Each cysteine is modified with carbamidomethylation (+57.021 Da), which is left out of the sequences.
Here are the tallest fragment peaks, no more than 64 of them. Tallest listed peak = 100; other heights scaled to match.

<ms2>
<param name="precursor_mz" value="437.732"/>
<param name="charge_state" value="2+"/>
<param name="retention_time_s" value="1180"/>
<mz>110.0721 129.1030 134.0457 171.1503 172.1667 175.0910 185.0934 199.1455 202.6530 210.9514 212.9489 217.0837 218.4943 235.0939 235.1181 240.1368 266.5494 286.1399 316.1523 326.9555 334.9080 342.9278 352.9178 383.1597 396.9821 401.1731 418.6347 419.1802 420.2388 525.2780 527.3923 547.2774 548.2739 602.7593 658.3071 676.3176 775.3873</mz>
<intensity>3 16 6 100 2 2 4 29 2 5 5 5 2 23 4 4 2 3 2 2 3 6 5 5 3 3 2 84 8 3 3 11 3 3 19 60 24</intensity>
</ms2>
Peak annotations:
y(1) 134.0457
a(2) 171.1503
internal PS 185.0934
b(2) 199.1455
y(2)-H2O 217.0837
y(2) 235.0939
internal PST 286.1399
y(4)-H2O 401.1731
y(4) 419.1802
y(5) 547.2774
y(6)-H2O 658.3071
y(6) 676.3176
y(7) 775.3873
Proposed peptide: VVEKPSTD, probability 0.99
Modifications: none
Elemental formula: C37H63N9O15
Share of listed intensity explained: 80%
Source protein: Protein kinase C-binding protein NELL2 (NELL2, Q99435)
Measured neutral mass: 873.449 Da

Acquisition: Source species: Homo sapiens. Method used for fragmentation: HCD.